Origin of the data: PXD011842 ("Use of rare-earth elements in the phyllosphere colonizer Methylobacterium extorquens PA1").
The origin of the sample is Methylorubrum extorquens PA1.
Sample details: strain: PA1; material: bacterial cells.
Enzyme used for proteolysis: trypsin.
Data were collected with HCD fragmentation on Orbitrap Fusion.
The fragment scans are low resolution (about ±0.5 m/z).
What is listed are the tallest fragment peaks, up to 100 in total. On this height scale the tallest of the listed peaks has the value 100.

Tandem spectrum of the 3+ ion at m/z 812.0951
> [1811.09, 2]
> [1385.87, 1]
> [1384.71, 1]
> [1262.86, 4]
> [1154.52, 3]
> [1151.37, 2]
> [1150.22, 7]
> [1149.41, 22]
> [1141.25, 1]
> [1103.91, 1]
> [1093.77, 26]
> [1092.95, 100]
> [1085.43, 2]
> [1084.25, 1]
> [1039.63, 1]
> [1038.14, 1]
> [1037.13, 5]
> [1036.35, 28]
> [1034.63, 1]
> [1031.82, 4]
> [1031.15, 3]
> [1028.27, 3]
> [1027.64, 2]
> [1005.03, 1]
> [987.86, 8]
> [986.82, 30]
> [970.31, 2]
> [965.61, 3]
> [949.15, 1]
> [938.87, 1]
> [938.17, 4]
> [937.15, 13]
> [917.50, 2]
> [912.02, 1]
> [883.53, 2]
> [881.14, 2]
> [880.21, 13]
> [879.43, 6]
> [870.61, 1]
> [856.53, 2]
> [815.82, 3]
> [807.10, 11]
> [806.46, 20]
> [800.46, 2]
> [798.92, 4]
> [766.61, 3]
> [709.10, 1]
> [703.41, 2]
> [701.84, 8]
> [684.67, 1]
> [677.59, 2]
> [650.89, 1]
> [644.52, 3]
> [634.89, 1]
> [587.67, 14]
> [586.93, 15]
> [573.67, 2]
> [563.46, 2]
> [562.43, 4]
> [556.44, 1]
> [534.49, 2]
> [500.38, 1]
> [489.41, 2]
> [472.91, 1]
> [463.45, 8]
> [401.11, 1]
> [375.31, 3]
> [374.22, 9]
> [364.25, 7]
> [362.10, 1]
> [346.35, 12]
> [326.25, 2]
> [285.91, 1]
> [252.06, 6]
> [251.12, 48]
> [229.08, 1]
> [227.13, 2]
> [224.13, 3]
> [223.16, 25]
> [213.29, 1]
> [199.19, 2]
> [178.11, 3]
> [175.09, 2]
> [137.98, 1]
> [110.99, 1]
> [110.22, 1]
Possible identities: {"HLLVVDQVENDAREITLDQAR": "99%"}
Theoretical neutral mass: 2433.2612 Da; Error: +0.9 ppm; Explained intensity: 62%; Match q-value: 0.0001; Source protein: Transcription termination/antitermination protein NusA (nusA, A0A2N9AQV6); Residues: 67-87; Observed mass: 2433.263 Da; Order not fixed by the main ion series: Q7-E9, D11-D18, Q19-A20
Fragment ions: 175.09 = y1, 374.22 = y3, 644.52 = y11++, 701.84 = y12++, 879.43 = y15++, 937.15 = y16++, 986.82 = y17++, 1036.35 = y18++, 1092.95 = y19++, 1149.41 = y20++, 251.12 = b2, 364.25 = b3, 463.45 = b4, 562.43 = b5, 677.59 = b6, 1031.15 = b18++, 346.35 = b3-H2O, 223.16 = a2, 586.93 = y10++ or y15+++, 375.31 = y3 isotope